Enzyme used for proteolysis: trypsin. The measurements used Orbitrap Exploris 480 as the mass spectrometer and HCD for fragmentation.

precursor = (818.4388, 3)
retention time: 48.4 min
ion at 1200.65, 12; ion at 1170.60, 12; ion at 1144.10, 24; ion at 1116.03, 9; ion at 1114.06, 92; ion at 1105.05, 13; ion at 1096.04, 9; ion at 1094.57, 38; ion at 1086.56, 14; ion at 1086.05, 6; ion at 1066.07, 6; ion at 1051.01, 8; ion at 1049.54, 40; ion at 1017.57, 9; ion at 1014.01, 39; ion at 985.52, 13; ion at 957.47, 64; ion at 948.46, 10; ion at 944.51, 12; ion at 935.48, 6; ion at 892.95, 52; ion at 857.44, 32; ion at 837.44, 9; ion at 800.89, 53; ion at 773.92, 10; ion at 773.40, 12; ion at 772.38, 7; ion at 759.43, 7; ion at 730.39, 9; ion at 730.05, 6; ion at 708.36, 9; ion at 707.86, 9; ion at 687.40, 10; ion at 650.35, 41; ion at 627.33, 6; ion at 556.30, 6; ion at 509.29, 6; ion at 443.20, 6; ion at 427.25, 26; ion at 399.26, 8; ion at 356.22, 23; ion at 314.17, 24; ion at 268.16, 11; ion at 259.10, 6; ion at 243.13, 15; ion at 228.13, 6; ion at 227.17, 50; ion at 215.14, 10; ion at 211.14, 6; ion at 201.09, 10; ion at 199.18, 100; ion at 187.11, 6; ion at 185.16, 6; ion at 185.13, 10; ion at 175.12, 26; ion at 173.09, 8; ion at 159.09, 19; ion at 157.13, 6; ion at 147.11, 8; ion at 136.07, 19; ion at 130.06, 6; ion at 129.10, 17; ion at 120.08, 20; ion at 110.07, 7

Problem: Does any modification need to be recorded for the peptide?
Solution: The answer is no.

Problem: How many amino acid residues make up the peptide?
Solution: The peptide is 23 residues long.

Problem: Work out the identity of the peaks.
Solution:
  175.12 y_1 +R
  759.43 y_7
  985.52 y_9 +PE
  650.35 y_12++ +GRT
  707.86 y_13++ +D
  772.38 y_14++ +E
  800.89 y_15++ +G
  857.44 y_16++ +L
  892.95 y_17++ +A
  957.47 y_18++ +E
  1014.01 y_19++ +L
  1049.54 y_20++ +A
  1114.06 y_21++ +E
  1170.60 y_22++ +I
  227.17 b_2 +II
  356.22 b_3 +E
  427.25 b_4 +A
  948.46 y_18-H2O++
  1105.05 y_21-H2O++
  1096.04 b_21-NH3++
  199.18 a_2
  399.26 a_4
  157.13 internal AL-CO
  173.09 internal EA-CO
  185.13 internal AL
  201.09 internal EA
  215.14 internal IE-CO
  243.13 internal IE
  314.17 internal IEA
  708.36 y_13++ isotope

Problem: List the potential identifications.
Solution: IIEALEALGEDGRTPELASELAR
How sure: confident, 99%

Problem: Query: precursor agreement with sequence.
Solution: Since the calculated m/z is 818.4343, the error works out to +5.6 ppm.